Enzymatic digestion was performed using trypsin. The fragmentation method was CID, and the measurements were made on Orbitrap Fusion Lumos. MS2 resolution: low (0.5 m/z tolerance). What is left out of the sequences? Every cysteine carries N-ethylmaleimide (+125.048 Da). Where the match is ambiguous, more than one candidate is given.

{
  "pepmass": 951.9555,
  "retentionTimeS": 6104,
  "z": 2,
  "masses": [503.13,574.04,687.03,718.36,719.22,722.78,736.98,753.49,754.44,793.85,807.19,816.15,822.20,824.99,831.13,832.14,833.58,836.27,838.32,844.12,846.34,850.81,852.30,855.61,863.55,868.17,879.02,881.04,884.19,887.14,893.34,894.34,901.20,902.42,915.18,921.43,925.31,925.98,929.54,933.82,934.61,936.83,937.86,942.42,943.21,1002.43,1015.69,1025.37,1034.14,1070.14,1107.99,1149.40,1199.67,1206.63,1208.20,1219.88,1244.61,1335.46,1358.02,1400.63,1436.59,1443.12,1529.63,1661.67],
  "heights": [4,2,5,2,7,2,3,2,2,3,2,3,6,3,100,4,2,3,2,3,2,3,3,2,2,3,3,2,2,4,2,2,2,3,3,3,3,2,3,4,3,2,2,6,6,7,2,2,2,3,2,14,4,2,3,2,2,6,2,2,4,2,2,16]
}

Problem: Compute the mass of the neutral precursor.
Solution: 1901.896 Da, found by subtracting 1.00728 from the m/z and multiplying the difference by 2.

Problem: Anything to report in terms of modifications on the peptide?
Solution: No modifications to list.

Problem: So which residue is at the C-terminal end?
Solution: Lysine, symbol K.

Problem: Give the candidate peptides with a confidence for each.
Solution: QIPQTWFDAELACQK 99%

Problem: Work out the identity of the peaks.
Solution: 503.13 y3 +CQK, 816.15 y6 +ELA, 1002.43 y8 +DA, 1149.40 y9 +F, 1335.46 y10 +W, 1436.59 y11 +T, 1661.67 y13 +PQ, 831.13 y13++, 1400.63 b12

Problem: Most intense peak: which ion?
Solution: Peak m/z 831.13 -> y13++: the last 13 residues (PQTWFDAELACQK), charge 2+.

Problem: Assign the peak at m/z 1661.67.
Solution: m/z 1661.67, ion y13, the last 13 residues (PQTWFDAELACQK), charge 1+.

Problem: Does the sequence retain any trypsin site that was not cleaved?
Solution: Zero missed sites.

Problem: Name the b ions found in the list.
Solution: b12.